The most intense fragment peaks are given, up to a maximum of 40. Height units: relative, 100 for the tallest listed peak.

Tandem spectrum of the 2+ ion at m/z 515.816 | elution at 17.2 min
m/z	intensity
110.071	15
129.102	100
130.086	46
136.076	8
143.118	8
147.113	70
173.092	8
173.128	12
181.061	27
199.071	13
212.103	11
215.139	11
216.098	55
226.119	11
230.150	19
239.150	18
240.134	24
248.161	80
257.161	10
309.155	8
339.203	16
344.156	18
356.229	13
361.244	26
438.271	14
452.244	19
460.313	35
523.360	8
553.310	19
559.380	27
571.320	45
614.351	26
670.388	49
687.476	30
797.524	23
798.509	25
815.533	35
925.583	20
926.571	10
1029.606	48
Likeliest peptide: SQQKVVITK
Conf.: confident
Modifications: none
Theoretical neutral mass: 1029.6182 Da
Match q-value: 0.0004
Annotated peaks: 129.102 = y1-H2O | 130.086 = y1-NH3 | 147.113 = y1 | 199.071 = b2-NH3 | 215.139 = int(IT) | 216.098 = b2 | 230.150 = y2-H2O | 248.161 = y2 | 257.161 = int(QK) | 344.156 = b3 | 356.229 = int(QKV) | 361.244 = y3 | 460.313 = y4 | 553.310 = b5-H2O | 559.380 = y5 | 571.320 = b5 | 670.388 = b6 | 687.476 = y6 | 797.524 = y7-H2O | 798.509 = y7-NH3 | 815.533 = y7 | 925.583 = y8-H2O | 926.571 = y8-NH3

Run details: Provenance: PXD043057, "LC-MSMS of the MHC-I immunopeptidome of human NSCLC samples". Species of origin: Homo sapiens. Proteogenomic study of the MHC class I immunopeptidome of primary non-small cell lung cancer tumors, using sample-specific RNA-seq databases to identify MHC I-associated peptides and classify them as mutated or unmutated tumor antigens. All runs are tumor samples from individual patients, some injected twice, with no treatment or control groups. Conditions of this sample: material: lung tumor tissue; clinical group: non-small cell lung carcinoma; extract: MHC class I immunoprecipitation (W6/32), eluted peptides. Prep note: protease digestion skipped. Mass spectrometer: orbitrap.